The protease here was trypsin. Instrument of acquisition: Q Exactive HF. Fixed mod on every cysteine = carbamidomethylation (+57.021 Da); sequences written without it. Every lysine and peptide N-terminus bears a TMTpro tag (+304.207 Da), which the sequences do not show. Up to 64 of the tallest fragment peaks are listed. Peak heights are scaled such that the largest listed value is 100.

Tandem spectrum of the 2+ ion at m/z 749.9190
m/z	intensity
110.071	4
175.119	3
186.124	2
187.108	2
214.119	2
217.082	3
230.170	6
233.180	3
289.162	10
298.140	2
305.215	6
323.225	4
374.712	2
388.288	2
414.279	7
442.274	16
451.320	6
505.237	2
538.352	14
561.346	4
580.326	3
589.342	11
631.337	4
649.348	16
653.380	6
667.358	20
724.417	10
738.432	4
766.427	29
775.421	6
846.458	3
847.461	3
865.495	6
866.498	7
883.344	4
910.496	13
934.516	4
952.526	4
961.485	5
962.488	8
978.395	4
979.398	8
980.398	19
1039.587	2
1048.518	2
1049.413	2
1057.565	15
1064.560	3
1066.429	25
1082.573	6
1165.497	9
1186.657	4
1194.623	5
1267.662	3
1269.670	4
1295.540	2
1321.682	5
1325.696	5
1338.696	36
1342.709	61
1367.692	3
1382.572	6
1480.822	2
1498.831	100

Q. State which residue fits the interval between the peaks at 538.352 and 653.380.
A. The gap amounts to 115.028; the matching residue is aspartate (D) at residue mass 115.027.

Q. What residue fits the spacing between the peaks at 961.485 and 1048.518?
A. Subtraction gives 87.033, which matches the residue mass of serine (S) (87.032).

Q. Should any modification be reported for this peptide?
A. No.

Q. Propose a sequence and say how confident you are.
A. HFWADSK
Certainty: near certain, 99%

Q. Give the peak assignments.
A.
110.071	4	imm H
175.119	3	unassigned
186.124	2	unassigned
187.108	2	unassigned
214.119	2	unassigned
217.082	3	unassigned
230.170	6	unassigned
233.180	3	unassigned
289.162	10	unassigned
298.140	2	unassigned
305.215	6	intact tag
323.225	4	unassigned
374.712	2	unassigned
388.288	2	unassigned
414.279	7	a1
442.274	16	b1
451.320	6	y1
505.237	2	unassigned
538.352	14	y2
561.346	4	a2
580.326	3	unassigned
589.342	11	b2
631.337	4	unassigned
649.348	16	unassigned
653.380	6	y3
667.358	20	unassigned
724.417	10	y4
738.432	4	unassigned
766.427	29	unassigned
775.421	6	b3
846.458	3	b4
847.461	3	b4 isotope
865.495	6	unassigned
866.498	7	unassigned
883.344	4	unassigned
910.496	13	y5
934.516	4	unassigned
952.526	4	unassigned
961.485	5	b5
962.488	8	unassigned
978.395	4	unassigned
979.398	8	unassigned
980.398	19	unassigned
1039.587	2	unassigned
1048.518	2	b6
1049.413	2	unassigned
1057.565	15	y6
1064.560	3	unassigned
1066.429	25	unassigned
1082.573	6	unassigned
1165.497	9	unassigned
1186.657	4	unassigned
1194.623	5	unassigned
1267.662	3	unassigned
1269.670	4	unassigned
1295.540	2	unassigned
1321.682	5	unassigned
1325.696	5	unassigned
1338.696	36	unassigned
1342.709	61	unassigned
1367.692	3	unassigned
1382.572	6	unassigned
1480.822	2	unassigned
1498.831	100	precursor